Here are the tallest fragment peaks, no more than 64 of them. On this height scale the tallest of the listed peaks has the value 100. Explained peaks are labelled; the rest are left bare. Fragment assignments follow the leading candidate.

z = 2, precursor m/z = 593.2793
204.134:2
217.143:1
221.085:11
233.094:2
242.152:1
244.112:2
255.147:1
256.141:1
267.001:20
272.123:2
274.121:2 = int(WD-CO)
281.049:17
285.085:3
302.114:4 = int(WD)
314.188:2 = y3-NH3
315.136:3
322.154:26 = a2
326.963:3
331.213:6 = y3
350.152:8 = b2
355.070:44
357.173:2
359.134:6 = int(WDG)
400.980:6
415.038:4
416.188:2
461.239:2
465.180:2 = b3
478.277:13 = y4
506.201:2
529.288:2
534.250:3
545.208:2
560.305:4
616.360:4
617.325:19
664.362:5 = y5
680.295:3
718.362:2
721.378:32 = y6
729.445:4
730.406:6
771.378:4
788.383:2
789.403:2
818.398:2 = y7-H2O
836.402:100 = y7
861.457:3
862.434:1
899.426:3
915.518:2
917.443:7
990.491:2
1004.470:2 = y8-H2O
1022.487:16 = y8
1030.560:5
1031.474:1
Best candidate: YWDGWFGVR
P(correct): 99%
Modifications: none | Elemental formula: C59H72N14O13 | Calculated monoisotopic mass: 1184.5403 Da | Precursor mass error: +3.1 ppm | Share of listed intensity explained: 51% | Bonds covered: 6 of 8 | Organism: Oncorhynchus mykiss | Precursor neutral mass: 1184.544 Da

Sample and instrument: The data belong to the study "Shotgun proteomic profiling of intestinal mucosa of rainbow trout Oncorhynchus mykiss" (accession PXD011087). Taxonomy: Oncorhynchus mykiss. Proteolysis: trypsin. Measurements were performed with TripleTOF 5600 as the instrument.